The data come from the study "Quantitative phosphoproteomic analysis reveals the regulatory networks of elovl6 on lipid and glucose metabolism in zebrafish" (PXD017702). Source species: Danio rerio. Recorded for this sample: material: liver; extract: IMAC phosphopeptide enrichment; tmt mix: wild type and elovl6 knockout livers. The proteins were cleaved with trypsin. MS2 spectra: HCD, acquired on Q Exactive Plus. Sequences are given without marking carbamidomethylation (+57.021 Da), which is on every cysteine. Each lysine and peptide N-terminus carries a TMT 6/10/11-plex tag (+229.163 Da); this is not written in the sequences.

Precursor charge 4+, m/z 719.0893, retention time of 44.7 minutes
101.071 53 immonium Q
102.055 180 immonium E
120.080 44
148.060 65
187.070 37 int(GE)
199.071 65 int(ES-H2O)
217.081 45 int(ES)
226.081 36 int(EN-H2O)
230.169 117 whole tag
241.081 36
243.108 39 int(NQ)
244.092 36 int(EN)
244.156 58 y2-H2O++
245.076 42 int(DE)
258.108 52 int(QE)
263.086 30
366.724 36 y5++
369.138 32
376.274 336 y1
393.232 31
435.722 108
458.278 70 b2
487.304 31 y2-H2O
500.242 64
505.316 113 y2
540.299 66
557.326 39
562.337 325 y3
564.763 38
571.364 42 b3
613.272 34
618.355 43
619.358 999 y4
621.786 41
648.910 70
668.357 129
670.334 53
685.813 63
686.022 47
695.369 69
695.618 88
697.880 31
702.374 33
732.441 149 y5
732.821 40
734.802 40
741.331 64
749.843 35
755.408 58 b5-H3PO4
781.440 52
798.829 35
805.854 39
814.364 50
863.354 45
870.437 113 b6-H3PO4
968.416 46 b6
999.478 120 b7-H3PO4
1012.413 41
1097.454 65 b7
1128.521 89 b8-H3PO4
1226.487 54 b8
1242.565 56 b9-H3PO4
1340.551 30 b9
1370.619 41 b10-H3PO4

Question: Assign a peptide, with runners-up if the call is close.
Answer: LDLS[Phospho]DDEENQQESSELLGGEK
P(correct): 0.99
Runners-up: none

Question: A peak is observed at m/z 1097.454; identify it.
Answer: The peak at m/z 1097.454 belongs to b7, i.e. the first 7 residues (LDLSDDE), charge 1+.

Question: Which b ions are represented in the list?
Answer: b2, b3, b6, b7, b8 and b9.